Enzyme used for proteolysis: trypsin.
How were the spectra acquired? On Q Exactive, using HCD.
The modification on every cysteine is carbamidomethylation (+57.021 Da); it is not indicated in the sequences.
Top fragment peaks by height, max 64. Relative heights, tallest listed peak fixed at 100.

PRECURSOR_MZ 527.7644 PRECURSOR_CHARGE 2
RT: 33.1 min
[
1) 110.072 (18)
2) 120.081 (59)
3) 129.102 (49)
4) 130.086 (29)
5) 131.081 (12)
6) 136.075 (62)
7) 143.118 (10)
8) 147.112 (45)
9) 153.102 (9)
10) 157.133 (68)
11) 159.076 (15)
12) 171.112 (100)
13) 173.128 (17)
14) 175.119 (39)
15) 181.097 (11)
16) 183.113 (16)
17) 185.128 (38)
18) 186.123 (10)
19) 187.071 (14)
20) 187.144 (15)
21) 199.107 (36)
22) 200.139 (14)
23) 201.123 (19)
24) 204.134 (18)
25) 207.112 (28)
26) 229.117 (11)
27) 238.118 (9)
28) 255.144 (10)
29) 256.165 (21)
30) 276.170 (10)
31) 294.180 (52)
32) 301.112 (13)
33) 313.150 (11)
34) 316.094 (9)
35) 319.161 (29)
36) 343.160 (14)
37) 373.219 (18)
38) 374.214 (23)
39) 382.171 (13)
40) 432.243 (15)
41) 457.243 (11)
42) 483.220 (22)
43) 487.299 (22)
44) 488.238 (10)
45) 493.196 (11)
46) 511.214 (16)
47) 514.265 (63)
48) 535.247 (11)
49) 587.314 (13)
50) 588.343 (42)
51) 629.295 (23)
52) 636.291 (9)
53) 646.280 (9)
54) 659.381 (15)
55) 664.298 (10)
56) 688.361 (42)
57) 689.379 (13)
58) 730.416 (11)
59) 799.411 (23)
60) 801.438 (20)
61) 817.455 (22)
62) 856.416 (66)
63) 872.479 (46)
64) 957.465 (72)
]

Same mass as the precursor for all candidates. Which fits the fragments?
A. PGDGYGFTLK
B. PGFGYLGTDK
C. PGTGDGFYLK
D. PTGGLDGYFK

(D)

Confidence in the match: near certain, 99%
Peak identities:
147.112: y_1 +K
294.180: y_2 +F
457.243: y_3 +Y
514.265: y_4 +G
629.295: y_5 +D
856.416: y_8 +GGL
957.465: y_9 +T
199.107: b_2 +PT
313.150: b_4 +GG
129.102: y_1-H2O
130.086: y_1-NH3
276.170: y_2-H2O
181.097: b_2-H2O
238.118: b_3-H2O
171.112: a_2
131.081: internal TG-CO
159.076: internal TG
201.123: internal LD-CO
229.117: internal LD
343.160: internal GGLD
120.081: immonium F
136.075: immonium Y